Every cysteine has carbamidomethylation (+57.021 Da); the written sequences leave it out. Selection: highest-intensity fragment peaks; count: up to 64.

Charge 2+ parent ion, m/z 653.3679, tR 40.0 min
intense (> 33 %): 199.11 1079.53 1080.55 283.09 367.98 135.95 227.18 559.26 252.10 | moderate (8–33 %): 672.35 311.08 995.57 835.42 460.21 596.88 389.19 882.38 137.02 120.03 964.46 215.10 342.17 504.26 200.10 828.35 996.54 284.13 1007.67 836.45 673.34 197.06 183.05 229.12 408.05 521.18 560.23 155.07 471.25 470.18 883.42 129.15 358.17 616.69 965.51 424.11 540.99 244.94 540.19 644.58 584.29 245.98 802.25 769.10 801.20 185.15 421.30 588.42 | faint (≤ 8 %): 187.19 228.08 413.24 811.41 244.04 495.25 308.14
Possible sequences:
  ILDEYLVAHPK[Label:13C(6)15N(2)] [0.99]
Cleavages seen: 10 of 10
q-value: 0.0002
Source protein: Synaptobrevin homolog YKT6 (YKT6, P36015)
Protein positions: 97-107
Neutral mass: 1304.721 Da
Stretches of unproven order: none
Fragment ions:
mz,ion
135.95,imm Y
155.07,y1
199.11,a2
227.18,b2
252.10,y2
342.17,b3
389.19,y3
460.21,y4
471.25,b4
540.19,y9^2
559.26,y5
560.23,y5+i
596.88,y10^2
644.58,precursor-18^2
672.35,y6
673.34,y6+i
828.35,b7-18
835.42,y7
836.45,y7+i
964.46,y8
965.51,y8+i
1079.53,y9
1080.55,y9+i

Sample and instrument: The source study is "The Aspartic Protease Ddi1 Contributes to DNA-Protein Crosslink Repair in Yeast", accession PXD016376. The sample was obtained from Saccharomyces cerevisiae. Recorded for this sample: material: chromatin fraction. Cleavage enzyme: trypsin. The instrument was Orbitrap Fusion, and the fragmentation method was HCD. The fragment scans are low resolution (about ±0.5 m/z).